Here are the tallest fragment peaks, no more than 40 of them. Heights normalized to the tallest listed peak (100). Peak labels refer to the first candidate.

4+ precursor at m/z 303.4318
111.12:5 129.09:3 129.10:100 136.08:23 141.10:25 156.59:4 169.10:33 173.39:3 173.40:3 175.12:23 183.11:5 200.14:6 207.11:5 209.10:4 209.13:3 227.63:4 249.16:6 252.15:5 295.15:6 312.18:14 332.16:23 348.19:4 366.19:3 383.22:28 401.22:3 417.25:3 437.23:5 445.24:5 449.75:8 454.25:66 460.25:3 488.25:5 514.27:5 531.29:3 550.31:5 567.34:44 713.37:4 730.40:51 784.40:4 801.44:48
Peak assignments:
y1 175.12
y2 312.18
y2++ 156.59
y3 383.22
y4 454.25
y4++ 227.63
y5 567.34
y6 730.40
y7 801.44
y7++ 401.22
y8++ 449.75
y2-NH3 295.15
y3-NH3 366.19
y4-NH3 437.23
y5-NH3 550.31
y6-NH3 713.37
y7-NH3 784.40
int PA-CO 141.10
int PA 169.10
int AK 200.14
int AH 209.10
int PAY 332.16
int AYL 348.19
int PAYL 445.24
int KPAY 460.25
Imm-Y 136.08
Best candidate: LAKPAYLAAHR
Confidence: near certain
Close rivals: none close
Modifications: none
Chemical formula: C56H91N17O13
Calculated mass: 1209.6982 Da
Bond coverage: 8 of 10
Organism: Ferrimicrobium acidiphilum

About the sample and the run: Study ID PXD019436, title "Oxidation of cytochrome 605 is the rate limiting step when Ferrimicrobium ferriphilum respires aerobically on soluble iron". The sample was sourced from Ferrimicrobium acidiphilum DSM 19497. The protease used was trypsin. The mass spectrometer used was Orbitrap Fusion, with HCD as the fragmentation method.